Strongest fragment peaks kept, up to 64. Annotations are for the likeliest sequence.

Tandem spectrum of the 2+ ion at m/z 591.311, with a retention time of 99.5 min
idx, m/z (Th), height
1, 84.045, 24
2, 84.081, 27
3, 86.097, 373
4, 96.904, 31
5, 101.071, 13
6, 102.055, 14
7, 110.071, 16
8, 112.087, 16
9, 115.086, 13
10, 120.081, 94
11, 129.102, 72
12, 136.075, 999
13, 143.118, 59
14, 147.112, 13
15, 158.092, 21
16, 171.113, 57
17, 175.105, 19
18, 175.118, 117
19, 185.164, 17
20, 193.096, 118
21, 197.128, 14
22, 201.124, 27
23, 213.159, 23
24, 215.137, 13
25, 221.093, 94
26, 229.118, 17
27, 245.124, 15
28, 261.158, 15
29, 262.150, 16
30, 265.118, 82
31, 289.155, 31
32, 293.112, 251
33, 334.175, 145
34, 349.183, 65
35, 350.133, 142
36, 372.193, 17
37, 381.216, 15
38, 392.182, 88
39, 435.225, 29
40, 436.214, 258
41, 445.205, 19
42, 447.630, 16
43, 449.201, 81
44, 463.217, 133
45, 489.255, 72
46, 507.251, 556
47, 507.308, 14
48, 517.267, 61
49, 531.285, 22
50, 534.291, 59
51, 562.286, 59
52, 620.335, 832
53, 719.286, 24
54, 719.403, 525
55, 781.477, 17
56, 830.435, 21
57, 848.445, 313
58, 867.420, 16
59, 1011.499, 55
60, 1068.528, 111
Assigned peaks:
175.118	y(1)
262.150	y(2)
349.183	y(3)
436.214	y(4)
507.251	y(5)
620.335	y(6)
719.403	y(7)
848.445	y(8)
1011.499	y(9)
1068.528	y(10)
171.113	b(2)
334.175	b(3)
463.217	b(4)
562.286	b(5)
158.092	y(1)-NH3
245.124	y(2)-NH3
830.435	y(8)-H2O
445.205	b(4)-H2O
143.118	a(2)
435.225	a(4)
534.291	a(5)
185.164	int(VI-CO)
193.096	int(GY-CO)
201.124	int(EV-CO)
213.159	int(VI)
221.093	int(GY)
229.118	int(EV)
265.118	int(YE-CO)
293.112	int(YE)
350.133	int(GYE)
392.182	int(YEV)
449.201	int(GYEV)
84.045	Imm-E-H2O
86.097	Imm-L/I
102.055	Imm-E
112.087	Imm-R-NH3
136.075	Imm-Y
Top candidate: LGYEVIASSSR, firm, 99%
Modifications: none
Monoisotopic mass: 1180.6088 Da
Intensity explained: 90%
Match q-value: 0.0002

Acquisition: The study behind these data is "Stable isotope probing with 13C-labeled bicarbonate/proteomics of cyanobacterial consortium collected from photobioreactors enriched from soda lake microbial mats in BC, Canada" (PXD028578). Sample from Phormidium sp. OSCR. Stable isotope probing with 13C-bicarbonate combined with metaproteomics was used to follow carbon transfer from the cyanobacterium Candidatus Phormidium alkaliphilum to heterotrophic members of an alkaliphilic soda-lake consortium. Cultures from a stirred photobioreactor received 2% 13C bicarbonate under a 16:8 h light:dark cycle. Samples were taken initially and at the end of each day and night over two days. Cleavage enzyme: trypsin. Run on Q Exactive, fragmented with HCD.